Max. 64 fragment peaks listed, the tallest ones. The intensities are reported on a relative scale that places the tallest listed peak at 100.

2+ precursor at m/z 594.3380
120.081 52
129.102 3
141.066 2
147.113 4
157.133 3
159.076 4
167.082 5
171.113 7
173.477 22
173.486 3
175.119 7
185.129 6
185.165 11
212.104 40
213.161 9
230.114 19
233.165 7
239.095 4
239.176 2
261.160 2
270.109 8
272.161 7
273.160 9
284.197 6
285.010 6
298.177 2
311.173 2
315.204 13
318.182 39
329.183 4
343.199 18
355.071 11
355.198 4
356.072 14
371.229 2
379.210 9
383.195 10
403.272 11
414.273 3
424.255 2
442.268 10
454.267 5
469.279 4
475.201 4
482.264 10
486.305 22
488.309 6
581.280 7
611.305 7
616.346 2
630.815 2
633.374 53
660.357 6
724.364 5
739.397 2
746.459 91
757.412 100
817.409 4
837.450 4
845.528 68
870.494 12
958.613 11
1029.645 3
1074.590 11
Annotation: 147.113 y1 +K; 488.309 y4 +LVE; 660.357 y6 +GD; 757.412 y7 +P; 379.210 y7(2+); 870.494 y8 +L; 1074.590 y10 +GF; 171.113 b2 +LG; 318.182 b3 +F; 129.102 y1-H2O; 739.397 y7-H2O; 270.109 internal PGD; 383.195 internal LPGD; 482.264 internal PGDLV; 611.305 internal PGDLVE; 120.081 Imm-F
Possible sequences: {"LGFLPGDLVEK": 0.99}
Chemical formula: C56H90N12O16; Monoisotopic mass: 1186.6598 Da; Bond coverage: 7 of 10; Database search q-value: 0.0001; Source protein: PhoH-like protein (DVU_1881, Q72AV9); Species: Nitratidesulfovibrio vulgaris; Order taken from the database: G6-D7, L8-E10
Probably co-isolated: ASALVIFPTIR, charge 2, m/z 594.36; its peaks: 159.076 b2; 175.119 y1; 230.114 b3; 343.199 b4; 442.268 b5; 486.305 y4; 633.374 y5; 746.459 y6; 845.528 y7; 958.613 y8; 1029.645 y9

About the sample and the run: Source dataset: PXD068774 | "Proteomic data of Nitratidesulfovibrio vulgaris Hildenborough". The biological material was derived from Nitratidesulfovibrio vulgaris str. Hildenborough. Sample details: strain: Hildenborough DSM 644; material: whole cell pellet; treatment: no sulfamethoxazole; dose: 0 µM; medium: hydrogen, acetate, sulfate; time: day 31, late stationary phase; extract: tryptic digest of crude extract. Protease: trypsin. Run on Orbitrap Fusion, fragmented with HCD.